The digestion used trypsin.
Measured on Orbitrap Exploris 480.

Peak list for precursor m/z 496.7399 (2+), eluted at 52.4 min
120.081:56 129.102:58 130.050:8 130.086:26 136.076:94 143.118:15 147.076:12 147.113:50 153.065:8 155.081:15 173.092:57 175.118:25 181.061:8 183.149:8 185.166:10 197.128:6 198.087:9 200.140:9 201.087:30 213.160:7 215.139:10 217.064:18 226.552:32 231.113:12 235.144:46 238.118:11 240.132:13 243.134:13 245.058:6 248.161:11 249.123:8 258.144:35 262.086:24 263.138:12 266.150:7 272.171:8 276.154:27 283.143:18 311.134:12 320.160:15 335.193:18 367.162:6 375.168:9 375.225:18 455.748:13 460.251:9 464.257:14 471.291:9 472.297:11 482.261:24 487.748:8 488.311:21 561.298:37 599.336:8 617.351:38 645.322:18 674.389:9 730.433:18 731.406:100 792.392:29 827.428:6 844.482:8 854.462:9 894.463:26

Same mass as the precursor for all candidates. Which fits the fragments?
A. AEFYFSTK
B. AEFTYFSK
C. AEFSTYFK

Option A, AEFYFSTK.

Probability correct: 99%
Interpreted peaks: 147.113 y1 | 248.161 y2 | 335.193 y3 | 482.261 y4 | 645.322 y5 | 792.392 y6 | 201.087 b2 | 129.102 y1-H2O | 130.086 y1-NH3 | 173.092 a2 | 320.160 a3 | 120.081 F immonium | 136.076 Y immonium